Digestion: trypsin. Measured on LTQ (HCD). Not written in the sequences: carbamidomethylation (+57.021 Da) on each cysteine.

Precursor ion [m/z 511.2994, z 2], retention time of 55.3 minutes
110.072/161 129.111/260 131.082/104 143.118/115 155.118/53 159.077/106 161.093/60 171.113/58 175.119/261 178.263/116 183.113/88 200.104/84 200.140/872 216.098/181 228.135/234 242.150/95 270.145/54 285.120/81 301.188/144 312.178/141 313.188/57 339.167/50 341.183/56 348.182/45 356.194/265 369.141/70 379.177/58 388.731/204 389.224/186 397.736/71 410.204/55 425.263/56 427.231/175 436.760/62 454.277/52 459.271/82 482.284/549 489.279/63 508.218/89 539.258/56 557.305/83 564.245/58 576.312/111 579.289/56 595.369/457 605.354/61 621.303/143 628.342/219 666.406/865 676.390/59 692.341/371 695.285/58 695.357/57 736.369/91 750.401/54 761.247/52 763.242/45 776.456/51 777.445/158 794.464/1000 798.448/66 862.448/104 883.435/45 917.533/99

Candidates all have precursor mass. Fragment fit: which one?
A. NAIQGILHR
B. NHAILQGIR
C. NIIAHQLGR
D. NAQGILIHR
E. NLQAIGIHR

E. Matching the b and y ions to the spectrum gives 6 for A, 2 for B, 5 for C, 4 for D and 12 for E.

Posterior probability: 99%
Fragment assignments: 175.119: y1 | 312.178: y2 | 425.263: y3 | 482.284: y4 | 595.369: y5 | 666.406: y6 | 794.464: y7 | 397.736: y7++ | 454.277: y8++ | 228.135: b2 | 356.194: b3 | 427.231: b4 | 777.445: y7-NH3 | 389.224: y7-NH3++ | 339.167: b3-NH3 | 410.204: b4-NH3 | 200.140: a2 | 143.118: int IG-CO | 171.113: int IG | 200.104: int QA | 242.150: int LQ | 313.188: int LQA | 110.072: imm. H